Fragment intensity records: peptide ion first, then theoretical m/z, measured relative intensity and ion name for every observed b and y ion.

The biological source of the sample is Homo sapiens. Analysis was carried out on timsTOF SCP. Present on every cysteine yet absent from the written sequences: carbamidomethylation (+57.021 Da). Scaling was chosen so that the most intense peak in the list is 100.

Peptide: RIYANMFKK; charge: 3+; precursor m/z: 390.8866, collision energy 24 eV
270.192	65	b2
275.208	6	y2
422.276	61	y3
433.256	73	b3
504.293	48	b4
553.317	100	y4
618.336	42	b5
667.360	35	y5
749.376	27	b6

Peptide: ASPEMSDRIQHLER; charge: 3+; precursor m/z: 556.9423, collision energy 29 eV
277.656	60	y4++
417.246	62	y3
476.278	79	y7++
554.305	33	y4
558.261	21	b10++
577.307	62	y9++
642.828	76	y10++
707.349	65	y11++
755.875	100	y12++
795.447	65	y6
799.391	64	y13++

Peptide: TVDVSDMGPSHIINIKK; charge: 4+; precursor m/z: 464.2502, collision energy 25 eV
316.150	100	b3
415.219	31	b4
502.335	41	y4
525.327	79	y9++
553.838	53	y10++
617.278	17	b6
720.387	49	y13++
865.562	50	y7
1106.668	24	y10

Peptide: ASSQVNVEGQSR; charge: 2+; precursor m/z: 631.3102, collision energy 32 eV
246.108	26	b3
262.151	23	y2
374.167	28	b4
390.210	17	y3
447.231	99	y4
473.235	41	b5
576.274	100	y5
587.278	31	b6
675.342	50	y6
686.347	21	b7
789.385	77	y7
815.389	25	b8
872.411	17	b9
888.453	25	y8
1000.469	10	b10
1016.512	15	y9
1087.501	17	b11
1103.544	6	y10

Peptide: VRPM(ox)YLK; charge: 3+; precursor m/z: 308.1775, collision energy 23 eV
256.177	36	b2
260.197	78	y2
353.230	67	b3
412.228	24	y6++
423.260	60	y3
500.265	100	b4
570.296	70	y4

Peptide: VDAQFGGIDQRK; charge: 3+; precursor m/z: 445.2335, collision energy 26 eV
215.103	54	b2
273.653	43	y4++
330.195	70	y5++
358.706	84	y6++
387.217	71	y7++
414.198	60	b4
431.272	92	y3
460.751	59	y8++
524.780	78	y9++
546.299	68	y4
560.299	100	y10++
561.267	43	b5
617.812	61	y11++
659.383	74	y5
716.405	45	y6
773.426	45	y7
920.495	53	y8

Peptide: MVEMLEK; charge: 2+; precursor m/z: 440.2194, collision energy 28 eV
276.155	40	y2
360.159	49	b3
389.239	64	y3
491.199	47	b4
520.280	58	y4
604.283	17	b5
649.323	100	y5
748.391	41	y6

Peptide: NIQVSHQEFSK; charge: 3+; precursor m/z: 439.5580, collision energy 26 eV
234.145	47	y2
381.213	92	y3
388.190	100	y6++
431.706	59	y7++
481.241	59	y8++
510.256	93	y4
545.270	51	y9++
601.812	33	y10++
638.314	84	y5
775.373	55	y6
862.405	90	y7
961.474	62	y8

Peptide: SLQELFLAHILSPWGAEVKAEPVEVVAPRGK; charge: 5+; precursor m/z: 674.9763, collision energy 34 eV
314.200	100	y6++
363.735	68	y7++
457.288	72	y4
458.225	58	b4
526.317	79	y10++
528.325	100	y5
627.394	86	y6
633.366	75	b11++
690.404	82	y13++
726.462	75	y7
804.459	40	y15++
855.505	47	y8
868.489	89	y17++
882.478	92	b16++
996.533	80	b18++
1010.055	51	y19++
1051.626	56	y10
1584.366	8	b29++